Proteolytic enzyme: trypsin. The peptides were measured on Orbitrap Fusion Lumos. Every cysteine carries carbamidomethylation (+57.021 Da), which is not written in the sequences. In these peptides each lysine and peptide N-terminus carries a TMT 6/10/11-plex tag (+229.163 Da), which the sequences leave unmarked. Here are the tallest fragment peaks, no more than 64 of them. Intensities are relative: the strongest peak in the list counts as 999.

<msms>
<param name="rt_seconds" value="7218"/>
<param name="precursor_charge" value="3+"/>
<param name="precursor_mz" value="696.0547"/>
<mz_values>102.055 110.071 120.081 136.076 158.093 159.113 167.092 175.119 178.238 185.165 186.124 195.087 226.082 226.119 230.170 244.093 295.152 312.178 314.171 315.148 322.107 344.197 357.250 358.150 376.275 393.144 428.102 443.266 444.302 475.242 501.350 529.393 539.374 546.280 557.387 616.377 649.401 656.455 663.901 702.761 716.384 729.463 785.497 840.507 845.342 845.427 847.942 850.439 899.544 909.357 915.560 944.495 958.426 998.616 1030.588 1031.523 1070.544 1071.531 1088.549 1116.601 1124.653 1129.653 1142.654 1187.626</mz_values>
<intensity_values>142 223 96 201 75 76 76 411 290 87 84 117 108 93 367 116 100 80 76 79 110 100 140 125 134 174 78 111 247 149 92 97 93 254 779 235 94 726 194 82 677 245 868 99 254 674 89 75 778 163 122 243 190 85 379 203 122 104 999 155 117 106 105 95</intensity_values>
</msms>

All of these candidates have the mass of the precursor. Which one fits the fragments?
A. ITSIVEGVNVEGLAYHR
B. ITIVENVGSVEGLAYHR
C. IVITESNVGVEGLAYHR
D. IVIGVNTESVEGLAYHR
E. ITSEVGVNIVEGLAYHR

ITIVENVGSVEGLAYHR, choice B.

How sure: 0.99
Ion assignments:
  102.06 immonium E
  110.07 immonium H
  136.08 immonium Y
  158.09 y1-NH3
  175.12 y1
  226.08 internal EN-H2O
  230.17 intact tag
  244.09 internal EN
  295.15 y2-NH3
  312.18 y2
  444.30 b2
  475.24 y3
  529.39 a3
  539.37 b3-H2O
  546.28 y4
  557.39 b3
  656.46 b4
  716.38 y6
  785.50 b5
  845.43 y7
  899.54 b6
  944.50 y8
  998.62 b7
  1031.52 y9
  1070.54 y10-H2O
  1071.53 y10-NH3
  1088.55 y10
  1124.65 b9-H2O
  1142.65 b9
  1187.63 y11